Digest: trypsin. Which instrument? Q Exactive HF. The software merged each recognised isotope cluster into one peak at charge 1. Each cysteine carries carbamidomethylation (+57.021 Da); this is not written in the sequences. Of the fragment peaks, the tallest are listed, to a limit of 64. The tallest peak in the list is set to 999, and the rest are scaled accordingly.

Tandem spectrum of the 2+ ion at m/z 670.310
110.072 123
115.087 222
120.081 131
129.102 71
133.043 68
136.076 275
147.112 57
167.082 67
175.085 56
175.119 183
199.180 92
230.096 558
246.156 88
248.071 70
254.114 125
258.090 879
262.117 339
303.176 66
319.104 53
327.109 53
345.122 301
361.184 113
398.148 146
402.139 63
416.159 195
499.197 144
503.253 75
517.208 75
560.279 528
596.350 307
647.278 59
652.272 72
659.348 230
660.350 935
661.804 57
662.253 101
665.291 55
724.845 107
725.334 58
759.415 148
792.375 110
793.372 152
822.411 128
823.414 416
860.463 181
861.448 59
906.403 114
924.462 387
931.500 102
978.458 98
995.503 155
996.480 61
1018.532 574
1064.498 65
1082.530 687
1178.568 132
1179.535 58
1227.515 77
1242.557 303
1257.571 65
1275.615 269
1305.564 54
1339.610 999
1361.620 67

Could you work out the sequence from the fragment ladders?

The 2+ precursor at m/z 670.310 corresponds to a neutral mass of 1338.605 Da.

y ladder (C-terminus first), start = water + proton (19.018):
y1 175.119: +156.101 = R
y2 303.176: +128.057 = Q
y(n) 660.350: +357.174 = an unassigned stretch
y(n) 823.414: +163.064 = Y
y(n) 924.462: +101.048 = T
y(n) 995.503: +71.041 = A
y(n) 1082.530: +87.027 = S
y(n) 1242.557: +160.027 = C(+57.02)
MH+ exceeds the last y ion by 97.06, corresponding to P

b ions: N-terminus first, starting mass one proton (1.007):
b2 258.090: +257.083 = a mass that would fit C(+57.02) + P, or E + Q
b3 345.122: +87.032 = S
b4 416.159: +71.037 = A
b5 517.208: +101.049 = T

These singly charged ions give only part of the sequence: PCSATY[357.174 Da]QR.

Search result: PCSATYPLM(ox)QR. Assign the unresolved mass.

357.174 Da is PLM(ox), whose residues add up to 357.172.
Peptide mass: 1338.606 Da (calculated).

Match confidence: 95%
What each peak is: 133.04 -> Imm-C(cam), 136.08 -> Imm-Y, 175.12 -> y1+, 230.10 -> a2+, 248.07 -> internal-CS, 258.09 -> b2+, 303.18 -> y2+, 327.11 -> b3-H2O+, 345.12 -> b3+, 398.15 -> b4-H2O+, 416.16 -> b4+, 499.20 -> b5-H2O+, 517.21 -> b5+, 596.35 -> y5-CH4SO+, 660.35 -> y5+, 759.42 -> y6-CH4SO+, 823.41 -> y6+, 860.46 -> y7-CH4SO+, 924.46 -> y7+, 931.50 -> y8-CH4SO+, 995.50 -> y8+, 1018.53 -> y9-CH4SO+, 1082.53 -> y9+, 1178.57 -> y10-CH4SO+, 1242.56 -> y10+, 1339.61 -> parent+